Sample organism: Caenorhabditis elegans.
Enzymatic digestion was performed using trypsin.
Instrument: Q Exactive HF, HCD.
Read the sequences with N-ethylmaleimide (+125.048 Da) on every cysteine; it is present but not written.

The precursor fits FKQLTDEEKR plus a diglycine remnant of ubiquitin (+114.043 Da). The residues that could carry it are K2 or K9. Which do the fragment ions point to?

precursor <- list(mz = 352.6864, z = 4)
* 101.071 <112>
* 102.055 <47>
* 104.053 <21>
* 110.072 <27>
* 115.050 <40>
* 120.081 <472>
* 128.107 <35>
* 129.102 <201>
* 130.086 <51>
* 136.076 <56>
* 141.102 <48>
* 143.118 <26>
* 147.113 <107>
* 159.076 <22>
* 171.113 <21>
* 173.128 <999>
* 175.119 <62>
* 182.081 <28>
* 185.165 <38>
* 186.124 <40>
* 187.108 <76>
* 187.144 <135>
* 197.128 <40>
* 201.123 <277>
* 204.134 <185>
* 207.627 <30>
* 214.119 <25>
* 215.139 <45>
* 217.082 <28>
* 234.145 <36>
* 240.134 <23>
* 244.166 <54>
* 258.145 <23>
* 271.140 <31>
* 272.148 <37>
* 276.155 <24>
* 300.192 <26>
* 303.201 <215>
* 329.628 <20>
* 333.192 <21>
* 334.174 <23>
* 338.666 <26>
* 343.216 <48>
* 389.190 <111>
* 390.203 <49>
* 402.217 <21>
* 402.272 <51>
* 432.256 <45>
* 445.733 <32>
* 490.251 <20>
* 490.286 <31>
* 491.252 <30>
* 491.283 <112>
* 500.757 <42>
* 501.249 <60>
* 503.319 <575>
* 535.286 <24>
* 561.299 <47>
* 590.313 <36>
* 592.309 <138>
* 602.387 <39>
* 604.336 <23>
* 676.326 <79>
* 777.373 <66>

Site: K2. Peptide: FK[GG]QLTDEEKR. Evidence: y6++ at 389.190, y5 at 676.326 and y6 at 777.373. Fits K2. Does not fit K9.

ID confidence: very strong, 99%
Peak labels: Imm-Q at 101.071 | Imm-E at 102.055 | Imm-F at 120.081 | y1 at 175.119 | y3-H2O++ at 207.627 | y4-H2O++ at 272.148 | y5++ at 338.666 | y6++ at 389.190 | y3 at 432.256 | y7++ at 445.733 | y8-H2O++ at 500.757 | b3-NH3 at 501.249 | y4 at 561.299 | y5 at 676.326 | y6 at 777.373